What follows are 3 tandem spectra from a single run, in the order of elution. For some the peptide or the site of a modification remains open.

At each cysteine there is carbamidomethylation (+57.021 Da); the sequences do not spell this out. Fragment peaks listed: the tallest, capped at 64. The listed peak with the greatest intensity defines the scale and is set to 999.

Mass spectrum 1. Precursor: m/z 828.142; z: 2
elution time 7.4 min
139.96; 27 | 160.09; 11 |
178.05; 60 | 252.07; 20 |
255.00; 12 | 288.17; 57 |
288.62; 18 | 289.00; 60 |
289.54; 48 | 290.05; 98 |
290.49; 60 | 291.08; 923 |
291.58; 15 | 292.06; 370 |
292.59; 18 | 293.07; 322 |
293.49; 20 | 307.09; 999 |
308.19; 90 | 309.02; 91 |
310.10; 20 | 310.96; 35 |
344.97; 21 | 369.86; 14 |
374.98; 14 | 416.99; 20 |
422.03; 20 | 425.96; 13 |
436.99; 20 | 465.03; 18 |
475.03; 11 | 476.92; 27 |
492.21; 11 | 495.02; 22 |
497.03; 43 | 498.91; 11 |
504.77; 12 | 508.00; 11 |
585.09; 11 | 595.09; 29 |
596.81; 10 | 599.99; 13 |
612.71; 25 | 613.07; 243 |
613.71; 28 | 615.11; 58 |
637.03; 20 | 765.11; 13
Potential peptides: no reliable match

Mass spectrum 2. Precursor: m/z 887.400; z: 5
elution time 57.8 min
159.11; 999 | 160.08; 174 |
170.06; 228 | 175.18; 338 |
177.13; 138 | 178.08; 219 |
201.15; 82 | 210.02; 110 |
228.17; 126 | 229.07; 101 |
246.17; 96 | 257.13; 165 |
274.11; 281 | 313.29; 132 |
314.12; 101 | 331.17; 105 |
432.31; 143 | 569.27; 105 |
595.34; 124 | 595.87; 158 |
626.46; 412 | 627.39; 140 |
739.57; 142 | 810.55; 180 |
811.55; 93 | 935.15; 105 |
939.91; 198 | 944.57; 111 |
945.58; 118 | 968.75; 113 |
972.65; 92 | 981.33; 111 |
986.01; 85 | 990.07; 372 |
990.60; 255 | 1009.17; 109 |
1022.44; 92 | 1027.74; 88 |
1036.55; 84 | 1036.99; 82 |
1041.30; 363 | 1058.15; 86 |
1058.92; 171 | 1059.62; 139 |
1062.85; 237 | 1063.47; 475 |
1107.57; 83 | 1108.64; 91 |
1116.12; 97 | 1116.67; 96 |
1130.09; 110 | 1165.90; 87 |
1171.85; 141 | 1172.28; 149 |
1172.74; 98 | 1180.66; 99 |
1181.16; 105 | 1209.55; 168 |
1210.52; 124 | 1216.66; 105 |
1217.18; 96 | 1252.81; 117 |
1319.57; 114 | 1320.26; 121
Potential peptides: none found

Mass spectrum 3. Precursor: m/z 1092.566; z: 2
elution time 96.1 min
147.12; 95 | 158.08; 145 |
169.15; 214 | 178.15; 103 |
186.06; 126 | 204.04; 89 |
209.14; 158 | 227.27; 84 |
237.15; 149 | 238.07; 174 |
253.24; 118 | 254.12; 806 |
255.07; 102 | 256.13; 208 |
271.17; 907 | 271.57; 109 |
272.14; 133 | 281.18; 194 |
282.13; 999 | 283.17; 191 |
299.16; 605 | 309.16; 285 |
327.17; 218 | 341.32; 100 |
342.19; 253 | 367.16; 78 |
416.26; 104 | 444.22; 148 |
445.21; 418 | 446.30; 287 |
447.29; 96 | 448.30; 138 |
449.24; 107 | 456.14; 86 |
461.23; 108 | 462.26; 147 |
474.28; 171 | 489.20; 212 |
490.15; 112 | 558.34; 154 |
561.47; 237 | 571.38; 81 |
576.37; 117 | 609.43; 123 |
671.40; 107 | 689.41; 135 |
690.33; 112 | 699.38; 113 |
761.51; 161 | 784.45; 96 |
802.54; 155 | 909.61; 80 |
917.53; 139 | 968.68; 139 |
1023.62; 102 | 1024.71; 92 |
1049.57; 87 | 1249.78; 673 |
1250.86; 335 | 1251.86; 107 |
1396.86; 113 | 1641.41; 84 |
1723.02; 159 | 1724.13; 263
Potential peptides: unassigned

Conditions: The digestion used trypsin. Peptide fragmentation: HCD. MS2 resolution: low (0.5 m/z tolerance).